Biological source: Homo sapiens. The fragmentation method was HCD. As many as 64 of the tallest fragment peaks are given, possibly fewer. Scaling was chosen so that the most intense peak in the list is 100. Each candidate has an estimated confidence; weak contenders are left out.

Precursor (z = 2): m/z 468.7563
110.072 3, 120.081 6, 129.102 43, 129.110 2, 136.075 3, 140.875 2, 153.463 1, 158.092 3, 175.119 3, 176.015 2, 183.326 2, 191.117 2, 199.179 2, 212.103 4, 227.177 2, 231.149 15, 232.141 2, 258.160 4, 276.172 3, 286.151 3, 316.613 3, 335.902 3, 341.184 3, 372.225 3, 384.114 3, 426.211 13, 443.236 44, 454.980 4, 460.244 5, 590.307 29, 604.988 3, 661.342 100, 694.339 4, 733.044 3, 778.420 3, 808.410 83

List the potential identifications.
KFAFPNGR
Match confidence: 0.99

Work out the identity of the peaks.
175.119 y1; 232.141 y2; 443.236 y4; 590.307 y5; 661.342 y6; 808.410 y7; 276.172 b2; 158.092 y1-NH3; 426.211 y4-NH3; 258.160 b2-H2O; 460.244 precursor-NH3++; 212.103 internal PN; 120.081 imm F

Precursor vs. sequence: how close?
Taking 468.7561 as the calculated m/z, the error equals +0.3 ppm.

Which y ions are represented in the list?
y1, y2, y4, y5, y6 and y7.

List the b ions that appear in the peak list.
b2.

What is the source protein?
Galactosylceramide sulfotransferase (GAL3ST1, Q99999), residues 105 to 112.